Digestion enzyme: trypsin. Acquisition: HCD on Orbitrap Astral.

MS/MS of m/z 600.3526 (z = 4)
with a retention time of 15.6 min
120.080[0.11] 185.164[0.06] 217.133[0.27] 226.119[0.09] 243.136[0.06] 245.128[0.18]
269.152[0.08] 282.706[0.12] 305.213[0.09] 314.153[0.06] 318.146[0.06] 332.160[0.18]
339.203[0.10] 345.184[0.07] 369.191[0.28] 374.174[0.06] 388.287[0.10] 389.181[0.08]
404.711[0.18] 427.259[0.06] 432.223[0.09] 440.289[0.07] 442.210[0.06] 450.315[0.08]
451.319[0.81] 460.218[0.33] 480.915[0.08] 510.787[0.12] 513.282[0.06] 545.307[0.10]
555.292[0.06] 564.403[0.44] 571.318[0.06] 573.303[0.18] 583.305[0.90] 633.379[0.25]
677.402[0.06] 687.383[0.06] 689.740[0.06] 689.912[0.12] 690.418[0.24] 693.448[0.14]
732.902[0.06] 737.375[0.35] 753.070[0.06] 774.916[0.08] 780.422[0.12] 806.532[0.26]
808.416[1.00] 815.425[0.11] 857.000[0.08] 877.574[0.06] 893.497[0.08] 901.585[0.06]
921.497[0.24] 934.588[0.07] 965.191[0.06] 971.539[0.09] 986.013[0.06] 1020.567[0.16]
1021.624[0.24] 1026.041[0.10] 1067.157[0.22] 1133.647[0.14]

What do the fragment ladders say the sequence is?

Precursor m/z 600.3526 at 4+ works out to 2397.381 Da neutral mass.

In the y series, reading runs from the C-terminus and begins at water plus a proton (19.018):
y1 451.319: +432.301 = K(+304.21)
y2 564.403: +113.084 = L/I
y3 693.448: +129.045 = E
y4 806.532: +113.084 = L/I
y5 877.574: +71.042 = A
y6 934.588: +57.014 = G
y7 1021.624: +87.036 = S
How far from the last y ion to MH+? 1376.76 = an unread stretch

Start at 1.007 (a proton) and follow the b series from the N-terminus:
b2 583.305: +582.298 = a gap that fits D + Y, or F + M, or M + M(+15.99), after taking off the terminal +304.21 (order open)
b4 737.375: +154.070 = a gap that fits G + P (order open)
b5 808.416: +71.041 = A
b6 921.497: +113.081 = L/I
b7 1020.567: +99.070 = V
b8 1133.647: +113.080 = L/I

Across the two ladders, b 1133.647 to the complement of y 1021.624: 244.12 = a gap that fits F + P, or L/I + M (order open)

These singly charged ions give only part of the sequence: {582.298}{154.070}ALVL{244.12}SGALELK[TMTpro]. Read L as L or I.

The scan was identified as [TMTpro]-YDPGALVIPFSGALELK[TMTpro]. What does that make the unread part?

The gap of 582.298 is [TMTpro]-YD, calculated 582.297.
The gap of 154.070 is PG, calculated 154.074.
The gap of 244.12 is PF, calculated 244.121.
Total: 2397.380 Da calculated, 2397.381 Da from the precursor.

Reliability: 0.99
Identified fragments: imm F = 120.080, int. PF-CO = 217.133, int. PGA = 226.119, int. LE = 243.136, int. PF = 245.128, y2 2+ = 282.706, cleaved tag = 305.213, int. PFS = 332.160, int. PGAL = 339.203, int. PFSG = 389.181, a1 = 440.289, y1 = 451.319, int. PFSGA = 460.218, y2 = 564.403, int. PFSGAL = 573.303, b2 = 583.305, y9 2+ = 633.379, y10 2+ = 689.912, y3 = 693.448, b4 = 737.375, a5 = 780.422, y4 = 806.532, b5 = 808.416, y5 = 877.574, b6 = 921.497, y6 = 934.588, b7 = 1020.567, y7 = 1021.624, b8 = 1133.647